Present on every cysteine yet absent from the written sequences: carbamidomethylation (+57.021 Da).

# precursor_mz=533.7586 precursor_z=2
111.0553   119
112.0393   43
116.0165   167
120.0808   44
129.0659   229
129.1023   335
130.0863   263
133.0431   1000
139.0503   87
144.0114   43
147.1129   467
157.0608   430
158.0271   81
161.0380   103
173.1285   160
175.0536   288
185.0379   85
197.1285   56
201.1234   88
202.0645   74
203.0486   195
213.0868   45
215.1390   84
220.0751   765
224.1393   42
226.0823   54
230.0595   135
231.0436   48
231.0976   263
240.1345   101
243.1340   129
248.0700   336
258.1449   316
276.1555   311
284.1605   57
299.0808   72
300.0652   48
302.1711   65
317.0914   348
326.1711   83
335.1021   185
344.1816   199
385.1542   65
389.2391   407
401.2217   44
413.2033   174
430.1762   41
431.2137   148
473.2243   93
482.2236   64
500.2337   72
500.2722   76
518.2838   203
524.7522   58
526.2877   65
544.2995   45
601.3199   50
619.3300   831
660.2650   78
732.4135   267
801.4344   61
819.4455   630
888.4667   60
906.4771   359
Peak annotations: 129.1023 = y(1)-H2O; 130.0863 = y(1)-NH3; 133.0431 = a(1); 147.1129 = y(1); 173.1285 = internal SI-CO; 197.1285 = internal IT-H2O; 201.1234 = internal SI; 213.0868 = internal TE-H2O; 215.1390 = internal IT; 220.0751 = a(2); 230.0595 = b(2)-H2O; 231.0976 = internal TE; 243.1340 = internal EL; 248.0700 = b(2); 258.1449 = y(2)-H2O; 276.1555 = y(2); 284.1605 = internal SIT-H2O; 302.1711 = internal SIT; 317.0914 = b(3)-H2O; 326.1711 = internal ITE-H2O; 335.1021 = b(3); 344.1816 = internal ITE; 389.2391 = y(3); 401.2217 = y(7)-H2O++; 430.1762 = b(4)-H2O; 431.2137 = internal SITE; 473.2243 = internal TELE; 500.2722 = y(4)-H2O; 518.2838 = y(4); 524.7522 = parent-H2O++; 601.3199 = y(5)-H2O; 619.3300 = y(5); 660.2650 = b(6)-H2O; 732.4135 = y(6); 801.4344 = y(7)-H2O; 819.4455 = y(7); 888.4667 = y(8)-H2O; 906.4771 = y(8)
Candidate: CSSITELEK (prob. 0.99)
Elemental formula: C43H75N11O18S
Theoretical neutral mass: 1065.5012 Da
Error: +1.3 ppm
Intensity explained: 76%
Neutral mass: 1065.503 Da
Order not shown by the fragments: none

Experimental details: enzyme=trypsin. Fragment spectra were generated by HCD and measured on Orbitrap Exploris 480.